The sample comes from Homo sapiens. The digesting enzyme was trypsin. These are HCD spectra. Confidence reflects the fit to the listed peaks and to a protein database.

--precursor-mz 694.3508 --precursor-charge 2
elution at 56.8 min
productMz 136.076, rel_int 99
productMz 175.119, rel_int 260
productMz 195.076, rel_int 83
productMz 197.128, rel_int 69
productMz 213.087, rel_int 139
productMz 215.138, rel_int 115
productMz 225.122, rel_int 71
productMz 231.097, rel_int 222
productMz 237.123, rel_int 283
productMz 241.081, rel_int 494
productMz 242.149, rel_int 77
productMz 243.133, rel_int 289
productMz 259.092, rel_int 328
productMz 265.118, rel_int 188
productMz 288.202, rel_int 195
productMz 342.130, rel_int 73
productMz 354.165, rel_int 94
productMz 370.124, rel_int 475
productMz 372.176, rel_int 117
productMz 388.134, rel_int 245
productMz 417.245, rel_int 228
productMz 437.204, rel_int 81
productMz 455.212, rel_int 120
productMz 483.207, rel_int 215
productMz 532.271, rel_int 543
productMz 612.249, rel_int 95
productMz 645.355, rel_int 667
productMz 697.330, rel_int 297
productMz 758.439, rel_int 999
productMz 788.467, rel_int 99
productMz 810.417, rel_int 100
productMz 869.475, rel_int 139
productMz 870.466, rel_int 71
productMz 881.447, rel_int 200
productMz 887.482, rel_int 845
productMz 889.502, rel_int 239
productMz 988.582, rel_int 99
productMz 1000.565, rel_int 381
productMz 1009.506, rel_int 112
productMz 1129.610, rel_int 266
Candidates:
* EEELELIDQ(+0.98)LR (confidence 99%)
Modified residues: deamidation on Q9 | Calculated mass: 1386.6878 Da | Precursor error: -0.6 ppm | Precursor neutral mass: 1386.687 Da
Assignments: [(758.439, "y6"), (887.482, "y7"), (645.355, "y5"), (532.271, "y4"), (241.081, "b2-H2O"), (370.124, "b3-H2O"), (1000.565, "y8"), (259.092, "b2"), (243.133, "EL internal"), (1129.610, "y9"), (175.119, "y1"), (388.134, "b3"), (417.245, "y3"), (231.097, "a2"), (483.207, "b4-H2O"), (288.202, "y2"), (869.475, "y7-H2O"), (372.176, "EEL internal"), (215.138, "EL-CO internal"), (612.249, "b5-H2O"), (354.165, "EEL-H2O internal"), (225.122, "EL-H2O internal")]